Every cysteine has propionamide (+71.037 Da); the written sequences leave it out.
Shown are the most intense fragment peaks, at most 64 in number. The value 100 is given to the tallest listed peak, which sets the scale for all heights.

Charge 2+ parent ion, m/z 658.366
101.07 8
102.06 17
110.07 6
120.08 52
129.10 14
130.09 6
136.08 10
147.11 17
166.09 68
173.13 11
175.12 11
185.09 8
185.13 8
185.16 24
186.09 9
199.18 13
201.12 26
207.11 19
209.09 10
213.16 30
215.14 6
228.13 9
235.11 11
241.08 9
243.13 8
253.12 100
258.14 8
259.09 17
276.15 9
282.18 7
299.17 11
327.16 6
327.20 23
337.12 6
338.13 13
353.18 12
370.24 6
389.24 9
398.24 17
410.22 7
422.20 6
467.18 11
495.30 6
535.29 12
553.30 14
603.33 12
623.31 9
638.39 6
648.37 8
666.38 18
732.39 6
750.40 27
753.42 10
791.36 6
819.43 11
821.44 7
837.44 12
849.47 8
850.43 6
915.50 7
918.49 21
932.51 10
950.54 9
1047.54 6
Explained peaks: 166.09: y1 +F | 253.12: y2 +S | 821.44: y8 | 918.49: y9 +P | 213.16: b2 +VL | 327.20: b3 +N | 398.24: b4 +A | 495.30: b5 +P | 750.40: b8 +PGT | 837.44: b9 +S | 950.54: b10 +L | 235.11: y2-H2O | 819.43: b9-H2O | 932.51: b10-H2O | 185.16: a2 | 370.24: a4 | 173.13: internal SL-CO | 186.09: internal NA | 201.12: internal SL | 228.13: internal LN | 299.17: internal LNA | 353.18: internal PPGT | 553.30: internal PPGTSL | 120.08: Imm-F
Hits:
- VLNAPPGTSLISF: 99%
Calculated monoisotopic mass: 1314.7184 Da
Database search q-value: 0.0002
Precursor neutral mass: 1314.717 Da
Cleavage: one end was not made by the enzyme
Stretches of unproven order: V1-L2, P6-T8

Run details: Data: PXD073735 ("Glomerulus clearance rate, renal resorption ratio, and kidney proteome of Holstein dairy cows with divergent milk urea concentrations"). Organism(s): Bos taurus. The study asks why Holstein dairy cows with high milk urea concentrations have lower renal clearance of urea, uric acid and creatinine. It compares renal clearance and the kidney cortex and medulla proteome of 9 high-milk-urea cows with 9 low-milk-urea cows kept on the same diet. Recorded for this sample: strain: German Holstein; material: kidney cortex and medulla; medium: total mixed ration, 15% crude protein. The peptides come from proteins digested with trypsin. The instrument used was Q Exactive HF.